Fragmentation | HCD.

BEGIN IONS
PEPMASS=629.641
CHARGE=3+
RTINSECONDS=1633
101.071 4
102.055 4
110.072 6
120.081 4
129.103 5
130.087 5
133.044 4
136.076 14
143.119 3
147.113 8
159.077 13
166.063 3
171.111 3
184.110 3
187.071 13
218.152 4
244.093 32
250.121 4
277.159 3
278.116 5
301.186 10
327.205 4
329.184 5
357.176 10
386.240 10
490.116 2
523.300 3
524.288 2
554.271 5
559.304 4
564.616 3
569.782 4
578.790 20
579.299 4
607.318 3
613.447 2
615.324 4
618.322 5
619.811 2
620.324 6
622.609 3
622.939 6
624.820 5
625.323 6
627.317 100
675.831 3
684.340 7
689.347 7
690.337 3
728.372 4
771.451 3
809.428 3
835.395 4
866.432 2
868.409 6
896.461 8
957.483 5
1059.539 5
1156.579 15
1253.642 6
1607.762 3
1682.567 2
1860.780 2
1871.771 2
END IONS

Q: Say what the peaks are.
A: 101.071 = immonium Q; 110.072 = immonium H; 129.103 = y1-H2O; 130.087 = y1-NH3; 136.076 = immonium Y; 143.119 = int GL-CO; 147.113 = y1; 159.077 = a2; 171.111 = int GL; 187.071 = b2; 218.152 = y2; 244.093 = b3; 250.121 = int YN-CO; 278.116 = int YN; 329.184 = a4; 357.176 = b4; 386.240 = y4; 523.300 = y5; 569.782 = y11-H2O++; 578.790 = y11++; 618.322 = y12-H2O++; 627.317 = y12++; 675.831 = y13-NH3++; 684.340 = y13++; 809.428 = y8; 835.395 = b16++; 896.461 = y9; 1156.579 = y11; 1253.642 = y12

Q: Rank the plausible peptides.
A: N[+0.9840]AGLYNPPYSAQSHPAAK [confident, 99%]

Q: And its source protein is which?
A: Sorbin and SH3 domain-containing protein 2 (SORBS2, O94875), residues 125 to 142.

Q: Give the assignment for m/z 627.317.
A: mz=627.317; ion=y12++; description=the last 12 residues (PPYSAQSHPAAK), charge 2+

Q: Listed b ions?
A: b2, b3, b4 and b16.

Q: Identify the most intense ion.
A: You are looking at y12++ at m/z 627.317, which corresponds to the last 12 residues (PPYSAQSHPAAK), charge 2+.